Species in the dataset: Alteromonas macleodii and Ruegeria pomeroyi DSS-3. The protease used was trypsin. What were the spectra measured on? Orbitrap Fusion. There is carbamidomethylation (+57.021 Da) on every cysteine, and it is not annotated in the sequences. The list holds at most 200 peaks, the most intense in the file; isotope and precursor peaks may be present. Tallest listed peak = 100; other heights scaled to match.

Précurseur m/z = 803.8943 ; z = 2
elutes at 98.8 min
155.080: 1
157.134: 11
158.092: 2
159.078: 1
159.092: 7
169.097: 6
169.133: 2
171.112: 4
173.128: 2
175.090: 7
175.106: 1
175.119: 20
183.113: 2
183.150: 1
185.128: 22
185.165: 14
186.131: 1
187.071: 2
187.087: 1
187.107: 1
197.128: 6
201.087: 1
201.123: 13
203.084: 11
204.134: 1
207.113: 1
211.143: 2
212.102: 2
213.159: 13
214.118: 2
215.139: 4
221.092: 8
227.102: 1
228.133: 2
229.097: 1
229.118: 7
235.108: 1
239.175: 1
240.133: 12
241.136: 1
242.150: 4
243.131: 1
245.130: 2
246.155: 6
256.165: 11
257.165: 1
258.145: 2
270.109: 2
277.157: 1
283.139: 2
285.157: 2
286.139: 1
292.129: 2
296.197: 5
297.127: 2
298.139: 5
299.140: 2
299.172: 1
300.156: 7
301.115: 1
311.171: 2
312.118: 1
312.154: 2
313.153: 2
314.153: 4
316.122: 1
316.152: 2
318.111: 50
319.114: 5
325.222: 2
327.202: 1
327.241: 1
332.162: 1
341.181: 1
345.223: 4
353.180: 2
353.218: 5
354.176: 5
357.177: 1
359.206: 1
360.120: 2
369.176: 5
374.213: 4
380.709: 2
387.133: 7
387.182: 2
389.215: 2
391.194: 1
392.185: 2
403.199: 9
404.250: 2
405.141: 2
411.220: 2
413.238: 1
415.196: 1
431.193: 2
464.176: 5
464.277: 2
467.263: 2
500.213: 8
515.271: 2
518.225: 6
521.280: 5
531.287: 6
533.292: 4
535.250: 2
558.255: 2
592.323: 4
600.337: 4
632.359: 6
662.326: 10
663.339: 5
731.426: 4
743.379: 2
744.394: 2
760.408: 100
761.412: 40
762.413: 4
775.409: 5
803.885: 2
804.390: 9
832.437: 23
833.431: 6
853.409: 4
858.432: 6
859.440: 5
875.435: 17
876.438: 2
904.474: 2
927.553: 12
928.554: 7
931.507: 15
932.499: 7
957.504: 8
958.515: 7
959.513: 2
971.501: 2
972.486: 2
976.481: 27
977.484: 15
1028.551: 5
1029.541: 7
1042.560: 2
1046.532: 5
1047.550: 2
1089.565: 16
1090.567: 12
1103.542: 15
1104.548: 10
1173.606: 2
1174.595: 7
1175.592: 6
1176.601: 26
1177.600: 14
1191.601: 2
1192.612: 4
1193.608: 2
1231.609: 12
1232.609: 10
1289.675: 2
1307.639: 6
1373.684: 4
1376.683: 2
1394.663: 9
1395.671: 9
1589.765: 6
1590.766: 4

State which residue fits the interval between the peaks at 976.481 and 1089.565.
The gap amounts to 113.084; the matching residue is leucine or isoleucine (L/I) at residue mass 113.084.

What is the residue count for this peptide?
Length: 15 residues.

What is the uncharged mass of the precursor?
1605.774 Da [(m/z − 1.00728) × 2].

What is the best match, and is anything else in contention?
1) MADLSLTDPAAFQAR	99%

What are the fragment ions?
760.408 = y_7, 318.111 = b_3, 761.412 = y_7 iso1, 976.481 = y_9, 1176.601 = y_11, 175.119 = y_1, 875.435 = y_8, 1089.565 = y_10, 977.484 = y_9 iso1, 1177.600 = y_11 iso1, 201.123 = internal LS, 240.133 = internal PAA, 1090.567 = y_10 iso1, 203.084 = b_2, 403.199 = a_4, 500.213 = b_5-H2O, 175.090 = a_2, 300.156 = internal ADL, 229.118 = internal DL, 197.128 = internal LT-H2O, 518.225 = b_5, 246.155 = y_2, 169.097 = internal PA, 319.114 = b_3 iso1, 521.280 = y_4, 762.413 = y_7 iso2, 215.139 = internal LT, 592.323 = y_5, 374.213 = y_3, 876.438 = y_8 iso1, 1289.675 = y_12, 183.113 = internal LS-H2O, 743.379 = y_7-NH3, 431.193 = b_4, 187.071 = internal AD, 173.128 = internal LS-CO, 380.709 = y_7 2+, 158.092 = y_1-NH3, 241.136 = internal PAA iso1
Likely also present: LVYGAGDVGLMGEVAR (2+, m/z 803.92): 213.159 = b_2, 345.223 = y_3, 531.287 = y_5, 662.326 = y_6, 775.409 = y_7, 832.437 = y_8, 1046.532 = y_10, 1103.542 = y_11, 1231.609 = y_13, 1394.663 = y_14